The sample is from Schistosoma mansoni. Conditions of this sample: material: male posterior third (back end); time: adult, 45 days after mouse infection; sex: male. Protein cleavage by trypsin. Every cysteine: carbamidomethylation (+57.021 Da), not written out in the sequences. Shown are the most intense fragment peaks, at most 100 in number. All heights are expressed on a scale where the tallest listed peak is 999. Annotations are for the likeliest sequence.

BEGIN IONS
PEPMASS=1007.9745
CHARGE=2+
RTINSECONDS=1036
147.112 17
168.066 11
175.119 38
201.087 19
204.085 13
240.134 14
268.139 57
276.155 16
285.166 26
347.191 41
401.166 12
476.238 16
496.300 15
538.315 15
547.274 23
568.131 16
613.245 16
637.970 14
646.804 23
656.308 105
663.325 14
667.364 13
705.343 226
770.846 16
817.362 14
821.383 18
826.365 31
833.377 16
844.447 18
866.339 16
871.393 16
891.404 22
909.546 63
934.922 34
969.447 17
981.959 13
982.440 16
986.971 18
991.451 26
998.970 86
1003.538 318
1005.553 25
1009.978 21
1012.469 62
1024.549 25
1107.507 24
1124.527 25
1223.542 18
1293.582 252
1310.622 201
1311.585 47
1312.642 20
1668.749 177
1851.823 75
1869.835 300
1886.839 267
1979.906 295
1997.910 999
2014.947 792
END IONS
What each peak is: 147.112 is y1 +K, 276.155 is y2 +E, 347.191 is y3 +A, 476.238 is y4 +E, 547.274 is y5 +A, 705.343 is y7 +GT, 891.404 is y9 +AD, 817.362 is y15^2, 285.166 is b2 +QR, 538.315 is b4 +PR, 667.364 is b5 +E, 1124.527 is b9, 1310.622 is b11 +AD, 1668.749 is b15, 934.922 is b17^2 +AE, 1869.835 is y17-NH3, 268.139 is b2-NH3, 1107.507 is b9-NH3, 1293.582 is b11-NH3, 646.804 is b11-H2O^2, 826.365 is b15-NH3^2, 1851.823 is b17-NH3, 998.970 is parent-H2O^2, 2014.947 is parent, 401.166 is internal-AEAE
Sequence: QRPREEQAEADGTAEAEK (secure, 99%)
Modified residues: none
Monoisotopic mass: 2013.9352 Da
Bonds covered: 11 of 17
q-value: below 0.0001